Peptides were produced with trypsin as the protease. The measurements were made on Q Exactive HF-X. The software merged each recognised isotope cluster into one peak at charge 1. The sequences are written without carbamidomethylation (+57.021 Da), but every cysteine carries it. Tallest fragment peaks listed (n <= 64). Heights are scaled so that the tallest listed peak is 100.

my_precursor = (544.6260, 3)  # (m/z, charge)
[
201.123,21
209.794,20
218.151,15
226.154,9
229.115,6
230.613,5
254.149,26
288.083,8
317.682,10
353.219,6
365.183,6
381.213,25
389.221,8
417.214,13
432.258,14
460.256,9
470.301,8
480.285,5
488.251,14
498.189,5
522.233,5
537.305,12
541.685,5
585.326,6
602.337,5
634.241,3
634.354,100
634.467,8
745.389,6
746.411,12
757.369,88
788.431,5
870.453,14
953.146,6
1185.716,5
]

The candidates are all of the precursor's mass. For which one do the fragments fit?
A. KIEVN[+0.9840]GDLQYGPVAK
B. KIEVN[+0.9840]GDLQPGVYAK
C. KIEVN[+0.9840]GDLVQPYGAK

Answer: B
Matched fragment ions of the b and y series: 7 for A, 10 for B and 5 for C.

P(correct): 98%
Fragment assignments:
ion	m/z
y_2-17	201.123
y_2	218.151
internal-PGV	254.149
internal-N[+0.9840]GD	288.083
y_6^2	317.682
b_3-18	353.219
y_3	381.213
internal-PGVY	417.214
b_4	470.301
y_4	480.285
internal-PGVYA	488.251
y_5	537.305
b_5	585.326
y_6	634.354
y_7-17	745.389
b_7	757.369
b_8	870.453